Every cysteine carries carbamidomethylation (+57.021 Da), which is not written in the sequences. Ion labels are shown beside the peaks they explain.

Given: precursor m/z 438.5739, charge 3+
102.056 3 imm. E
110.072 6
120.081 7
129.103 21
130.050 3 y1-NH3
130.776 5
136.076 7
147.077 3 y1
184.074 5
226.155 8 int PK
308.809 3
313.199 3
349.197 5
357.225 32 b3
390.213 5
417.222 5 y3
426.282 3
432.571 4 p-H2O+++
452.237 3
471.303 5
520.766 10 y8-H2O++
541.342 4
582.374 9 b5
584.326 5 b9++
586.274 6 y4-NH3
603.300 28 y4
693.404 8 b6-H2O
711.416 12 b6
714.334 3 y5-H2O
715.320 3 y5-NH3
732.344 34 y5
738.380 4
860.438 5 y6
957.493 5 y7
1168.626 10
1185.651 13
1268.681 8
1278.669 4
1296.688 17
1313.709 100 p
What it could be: {"RVTPKEWRNQ": "99%"}
Modified residues: none; Formula: C57H92N20O16; Calculated mass: 1312.7000 Da; Precursor mass error: -0.1 ppm; Explained intensity: 67%; Species: Homo sapiens; Precursor neutral mass: 1312.700 Da; Order not shown by the fragments: R1-T3, R8-N9

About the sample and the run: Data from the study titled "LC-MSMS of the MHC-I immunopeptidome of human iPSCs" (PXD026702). The biological material was derived from Homo sapiens. These peptides were analyzed without prior protease digestion. Data were collected on Q Exactive HF.